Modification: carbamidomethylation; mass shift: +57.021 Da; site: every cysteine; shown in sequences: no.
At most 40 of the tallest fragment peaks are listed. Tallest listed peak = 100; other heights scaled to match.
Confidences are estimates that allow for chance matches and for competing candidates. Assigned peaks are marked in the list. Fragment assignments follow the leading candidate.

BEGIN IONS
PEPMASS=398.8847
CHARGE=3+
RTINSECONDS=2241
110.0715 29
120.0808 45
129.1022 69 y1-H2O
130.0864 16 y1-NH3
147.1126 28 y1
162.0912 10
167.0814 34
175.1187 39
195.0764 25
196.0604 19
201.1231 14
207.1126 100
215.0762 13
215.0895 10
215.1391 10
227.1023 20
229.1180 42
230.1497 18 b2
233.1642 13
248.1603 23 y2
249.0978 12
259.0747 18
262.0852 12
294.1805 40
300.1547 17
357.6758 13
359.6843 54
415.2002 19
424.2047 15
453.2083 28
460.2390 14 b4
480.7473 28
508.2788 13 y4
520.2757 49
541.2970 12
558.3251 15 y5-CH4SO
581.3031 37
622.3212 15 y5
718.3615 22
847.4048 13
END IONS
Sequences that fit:
* TKETINM[Oxidation]ITK, 90%
PTMs: oxidation on M7
Explained intensity: 21%
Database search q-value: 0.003
From protein: D-3-phosphoglycerate dehydrogenase (serA, B9L9K8)
Measured neutral mass: 1193.632 Da
Residues whose order the peaks leave open: T1-K2, E3-T4, M7-I8

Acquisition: Sample organism: Nautilia sp. PV-1. Conditions of this sample: strain: PV-1; material: cells; genome: NZ_CP026530. Digestion protease: trypsin. Which instrument? Q Exactive HF.